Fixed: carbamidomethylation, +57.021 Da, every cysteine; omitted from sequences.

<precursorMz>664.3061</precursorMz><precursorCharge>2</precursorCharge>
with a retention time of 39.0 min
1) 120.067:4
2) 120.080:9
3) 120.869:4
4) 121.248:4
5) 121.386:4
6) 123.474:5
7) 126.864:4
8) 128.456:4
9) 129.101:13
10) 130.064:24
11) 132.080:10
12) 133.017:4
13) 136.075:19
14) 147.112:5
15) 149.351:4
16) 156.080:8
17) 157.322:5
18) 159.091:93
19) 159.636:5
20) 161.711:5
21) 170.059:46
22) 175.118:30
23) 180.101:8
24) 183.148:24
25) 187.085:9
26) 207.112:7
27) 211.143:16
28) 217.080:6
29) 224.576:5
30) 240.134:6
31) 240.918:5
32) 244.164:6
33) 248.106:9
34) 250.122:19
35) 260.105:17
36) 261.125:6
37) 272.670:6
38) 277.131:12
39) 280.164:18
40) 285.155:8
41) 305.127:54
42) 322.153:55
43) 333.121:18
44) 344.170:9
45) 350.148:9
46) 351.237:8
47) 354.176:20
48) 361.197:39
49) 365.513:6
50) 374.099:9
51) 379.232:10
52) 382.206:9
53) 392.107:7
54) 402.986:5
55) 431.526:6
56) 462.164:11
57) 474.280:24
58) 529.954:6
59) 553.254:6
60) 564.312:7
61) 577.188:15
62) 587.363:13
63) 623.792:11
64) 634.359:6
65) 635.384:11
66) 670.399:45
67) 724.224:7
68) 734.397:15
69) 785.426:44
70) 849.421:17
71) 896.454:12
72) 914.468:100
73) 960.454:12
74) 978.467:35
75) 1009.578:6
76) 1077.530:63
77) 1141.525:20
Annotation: 136.075 -> immonium Y, 159.091 -> immonium W, 175.118 -> y1+, 322.153 -> a2+, 344.170 -> y2-NH3+, 350.148 -> b2+, 361.197 -> y2+, 374.099 -> int(EDM(ox)-H2O), 392.107 -> int(EDM(ox)), 474.280 -> y3+, 587.363 -> y4+, 670.399 -> y5-CH4SO+, 734.397 -> y5+, 785.426 -> y6-CH4SO+, 849.421 -> y6+, 914.468 -> y7-CH4SO+, 960.454 -> y7-H2O+, 978.467 -> y7+, 1077.530 -> y8-CH4SO+, 1141.525 -> y8+
Proposed peptides:
1. WYEDM(ox)LLWR [very strong]
Chemical formula: C63H86N14O16S | Monoisotopic mass: 1326.6067 Da | Precursor mass error: -6.8 ppm | Intensity explained: 53% | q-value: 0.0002 | Source protein: Pyruvate dehydrogenase E1 component subunit alpha (pdhA, A5FJN8) | Location: 12-20 | Protein's organism: Flavobacterium johnsoniae | Precursor neutral mass: 1326.598 Da | Order not shown by the fragments: none

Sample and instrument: Organism: Flavobacterium johnsoniae UW101. Sample conditions: strain: UW101; material: soluble fraction; extract: SDS-PAGE gel bands, trypsin digest. Protease used: trypsin. Note that the instrument was Orbitrap Fusion Lumos.